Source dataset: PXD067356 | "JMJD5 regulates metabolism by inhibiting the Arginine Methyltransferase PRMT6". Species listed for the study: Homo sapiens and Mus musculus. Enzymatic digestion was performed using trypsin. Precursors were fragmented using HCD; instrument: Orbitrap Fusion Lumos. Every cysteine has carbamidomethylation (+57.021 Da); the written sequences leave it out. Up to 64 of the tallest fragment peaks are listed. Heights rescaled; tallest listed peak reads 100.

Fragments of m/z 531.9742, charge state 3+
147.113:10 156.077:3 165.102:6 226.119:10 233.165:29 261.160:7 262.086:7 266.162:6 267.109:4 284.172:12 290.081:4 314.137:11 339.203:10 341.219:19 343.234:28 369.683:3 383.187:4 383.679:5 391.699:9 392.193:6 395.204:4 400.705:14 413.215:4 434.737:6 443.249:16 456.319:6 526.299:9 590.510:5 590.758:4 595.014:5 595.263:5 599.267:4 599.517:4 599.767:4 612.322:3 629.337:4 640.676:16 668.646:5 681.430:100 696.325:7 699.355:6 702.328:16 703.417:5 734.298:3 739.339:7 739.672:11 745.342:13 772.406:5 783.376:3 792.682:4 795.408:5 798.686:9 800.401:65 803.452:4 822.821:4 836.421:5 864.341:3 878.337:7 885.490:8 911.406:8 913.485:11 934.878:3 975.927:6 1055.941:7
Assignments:
y1 +K 147.11
y3 +PV 343.23
y4 +I 456.32
y6 +PQ 681.43
y6(2+) 341.22
y13(2+) 703.42
b6 629.34
b8 +NG 800.40
b8(2+) 400.71
b9 +I 913.49
b8-NH3 783.38
b8-H2O(2+) 391.70
b8-NH3(2+) 392.19
a8 772.41
a9 885.49
precursor-NH3(3+) 526.30
int PQ 226.12
int IPQ 339.20
Suggested sequence: TSGRLNNGIPQIPVK (99%)
Modified residues: none
Intensity explained: 50%
Bond coverage: 7 of 14
Residues the ladder does not order: T1-S2, G3-N6, N7-G8, P10-Q11, P13-V14